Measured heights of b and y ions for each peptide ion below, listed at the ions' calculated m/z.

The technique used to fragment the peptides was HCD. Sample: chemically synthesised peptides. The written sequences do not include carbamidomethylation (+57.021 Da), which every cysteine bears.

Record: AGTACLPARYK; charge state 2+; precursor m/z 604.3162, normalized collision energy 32
> 129.066, 1.27 (b2)
> 147.113, 3.82 (y1)
> 230.114, 14.04 (b3)
> 301.151, 5.87 (b4)
> 310.176, 2.96 (y2)
> 317.687, 1.20 (y5^2+)
> 374.229, 0.65 (y6^2+)
> 449.732, 0.45 (b9^2+)
> 454.245, 5.25 (y7^2+)
> 461.181, 5.02 (b5)
> 466.277, 2.71 (y3)
> 489.763, 9.58 (y8^2+)
> 537.314, 3.66 (y4)
> 540.287, 6.73 (y9^2+)
> 568.798, 7.25 (y10^2+)
> 574.265, 2.19 (b6)
> 634.367, 100.00 (y5)
> 747.451, 29.27 (y6)
> 898.456, 2.46 (b9)
> 907.482, 42.09 (y7)
> 978.519, 13.81 (y8)
> 1061.520, 1.63 (b10)
> 1079.567, 2.76 (y9)
> 1136.588, 0.76 (y10)

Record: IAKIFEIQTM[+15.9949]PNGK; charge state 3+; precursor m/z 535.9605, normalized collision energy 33
> 147.113, 7.00 (y1)
> 185.128, 10.25 (b2)
> 204.134, 10.54 (y2)
> 208.119, 2.29 (y4^2+)
> 281.636, 1.61 (y5^2+)
> 313.223, 12.54 (b3)
> 318.177, 6.60 (y3)
> 332.160, 2.63 (y6^2+)
> 351.713, 5.76 (b6^2+)
> 396.189, 1.90 (y7^2+)
> 408.255, 1.72 (b7^2+)
> 415.230, 100.00 (y4)
> 426.307, 14.43 (b4)
> 452.731, 0.60 (y8^2+)
> 472.284, 1.67 (b8^2+)
> 522.808, 0.87 (b9^2+)
> 562.265, 15.28 (y5)
> 573.376, 7.37 (b5)
> 647.329, 1.05 (y11^2+)
> 663.313, 52.59 (y6)
> 702.419, 56.25 (b6)
> 730.384, 1.56 (b13^2+)
> 746.895, 4.14 (y13^2+)
> 791.372, 17.03 (y7)
> 815.503, 13.55 (b7)
> 904.456, 3.65 (y8)
> 943.561, 2.10 (b8)
> 1033.498, 1.53 (y9)
> 1180.567, 2.75 (y10)
> 1293.651, 0.73 (y11)

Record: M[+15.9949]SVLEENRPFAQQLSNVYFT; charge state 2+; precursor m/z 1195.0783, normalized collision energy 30
> 235.075, 50.68 (b2)
> 267.134, 22.61 (y2)
> 334.143, 100.00 (b3)
> 447.227, 13.05 (b4)
> 576.270, 6.47 (b5)
> 645.811, 7.58 (b11^2+)
> 709.840, 14.48 (b12^2+)
> 773.870, 43.85 (b13^2+)
> 830.412, 14.04 (b14^2+)
> 843.425, 6.88 (y7)
> 873.928, 7.77 (b15^2+)
> 930.949, 8.02 (b16^2+)
> 971.968, 9.62 (y16^2+)
> 975.456, 39.11 (b8)
> 980.483, 23.35 (b17^2+)
> 1219.578, 17.04 (b10)
> 1290.615, 22.97 (b11)
> 1418.673, 24.01 (b12)
> 1546.732, 12.21 (b13)
> 1659.816, 5.82 (b14)
> 1746.848, 6.12 (b15)

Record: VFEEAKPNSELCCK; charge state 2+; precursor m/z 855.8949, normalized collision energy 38
> 147.113, 8.14 (y1)
> 247.144, 52.29 (b2)
> 307.143, 40.23 (y2)
> 376.187, 21.25 (b3)
> 467.174, 48.88 (y3)
> 504.218, 1.59 (y8^2+)
> 505.229, 12.05 (b4)
> 568.265, 4.34 (y9^2+)
> 576.266, 4.46 (b5)
> 580.258, 27.51 (y4)
> 603.784, 1.15 (y10^2+)
> 668.305, 1.05 (y11^2+)
> 709.301, 7.87 (y5)
> 732.827, 1.77 (y12^2+)
> 796.333, 17.11 (y6)
> 806.361, 3.85 (y13^2+)
> 910.376, 11.22 (y7)
> 1007.428, 100.00 (y8)
> 1131.532, 2.35 (b10)
> 1135.523, 12.60 (y9)
> 1206.561, 8.68 (y10)
> 1244.616, 1.39 (b11)
> 1335.603, 3.84 (y11)
> 1464.646, 2.93 (y12)

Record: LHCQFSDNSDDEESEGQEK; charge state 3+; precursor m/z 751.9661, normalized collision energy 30
> 147.113, 17.41 (y1)
> 251.150, 27.39 (b2)
> 276.155, 12.40 (y2)
> 404.214, 4.62 (y3)
> 411.181, 14.71 (b3)
> 461.235, 47.12 (y4)
> 501.709, 5.82 (b8^2+)
> 539.240, 29.42 (b4)
> 545.225, 15.75 (b9^2+)
> 590.278, 28.08 (y5)
> 660.251, 8.83 (b11^2+)
> 677.310, 100.00 (y6)
> 686.308, 41.50 (b5)
> 773.340, 16.76 (b6)
> 806.353, 54.35 (y7)
> 888.367, 25.54 (b7)
> 935.395, 25.44 (y8)
> 1002.410, 14.38 (b8)
> 1050.422, 33.01 (y9)
> 1089.442, 5.63 (b9)
> 1165.449, 23.88 (y10)
> 1204.469, 8.50 (b10)
> 1252.481, 11.55 (y11)
> 1319.496, 9.70 (b11)
> 1366.524, 4.45 (y12)
> 1448.538, 3.90 (b12)

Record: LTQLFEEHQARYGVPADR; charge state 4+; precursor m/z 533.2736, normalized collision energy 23
> 175.119, 4.34 (y1)
> 215.139, 26.27 (b2)
> 229.622, 4.01 (y4^2+)
> 343.198, 4.16 (b3)
> 458.236, 4.71 (y4)
> 466.901, 2.21 (y12^3+)
> 467.249, 3.30 (y8^2+)
> 502.767, 2.25 (y9^2+)
> 509.915, 3.51 (y13^3+)
> 525.263, 4.89 (b13^3+)
> 558.938, 31.03 (y14^3+)
> 566.797, 3.89 (y10^2+)
> 596.632, 41.43 (y15^3+)
> 635.326, 7.67 (y11^2+)
> 639.318, 100.00 (y16^3+)
> 652.659, 2.87 (b17^3+)
> 673.001, 65.58 (y17^3+)
> 677.349, 4.92 (b11^2+)
> 764.369, 5.67 (y13^2+)
> 787.392, 2.14 (b13^2+)
> 837.903, 6.88 (y14^2+)
> 894.445, 3.89 (y15^2+)